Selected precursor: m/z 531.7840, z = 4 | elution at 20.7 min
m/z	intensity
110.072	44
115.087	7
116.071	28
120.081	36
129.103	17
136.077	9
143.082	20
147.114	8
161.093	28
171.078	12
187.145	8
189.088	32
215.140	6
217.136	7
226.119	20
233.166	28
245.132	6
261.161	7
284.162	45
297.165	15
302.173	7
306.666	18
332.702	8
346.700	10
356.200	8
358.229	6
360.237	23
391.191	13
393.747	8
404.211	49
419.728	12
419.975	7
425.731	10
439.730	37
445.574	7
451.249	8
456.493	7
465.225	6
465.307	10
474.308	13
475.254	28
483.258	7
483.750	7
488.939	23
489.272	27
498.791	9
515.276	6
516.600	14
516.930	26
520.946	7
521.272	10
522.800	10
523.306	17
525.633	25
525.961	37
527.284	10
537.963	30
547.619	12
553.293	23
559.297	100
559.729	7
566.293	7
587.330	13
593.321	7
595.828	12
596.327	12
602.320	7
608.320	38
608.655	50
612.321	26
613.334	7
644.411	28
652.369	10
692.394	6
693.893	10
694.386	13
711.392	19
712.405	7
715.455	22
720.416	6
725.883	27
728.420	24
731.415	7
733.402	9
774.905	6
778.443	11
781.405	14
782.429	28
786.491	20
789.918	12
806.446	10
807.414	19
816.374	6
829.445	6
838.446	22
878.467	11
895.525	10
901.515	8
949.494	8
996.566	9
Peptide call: STIFPQM[+15.9949]IGHTLAVHDGRK, toss-up, 50% or STIFPQM[+15.9949]IGHTIAVHDGRK, toss-up, 50%
Identified fragments under the best match: y1 = 147.114; y3 = 360.237; y5 = 612.321; y5++ = 306.666; y6 = 711.392; y6++ = 356.200; y7 = 782.429; y8 = 895.525; y9 = 996.566; y9++ = 498.791; y11++ = 595.828; y12++ = 652.369; y13++ = 725.883; y14++ = 789.918; y15++ = 838.446; y15+++ = 559.297; y16+++ = 608.320; y16++++ = 456.493; b2 = 189.088; b3 = 302.173; y1-H2O = 129.103; y14-NH3++ = 781.405; y15-CH4SO++ = 806.446; y15-H2O++ = 829.445; b2-H2O = 171.078; b3-H2O = 284.162; a2 = 161.093; precursor-H2O++++ = 527.284; imm. H = 110.072; imm. F = 120.081; y11++ isotope = 596.327; y16+++ isotope = 608.655
Another precursor seems to contribute: HGRLEVDAALDRLK/3 at m/z 531.64, with b5 = 593.321; y5 = 644.411; y7 = 786.491; b7 = 807.414; y8 = 901.515; b9 = 949.494

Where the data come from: Sample organism: Desulfofundulus sp. TPOSR. Conditions of this sample: strain: TPOSR (DSM 110707); genome: GCF_011393055.1; material: cells; treatment: lactate (20 mM) as electron donor; time: mid-exponential phase. The digestion used trypsin. Peptides were fragmented with HCD and the spectra were recorded on Orbitrap Exploris 480.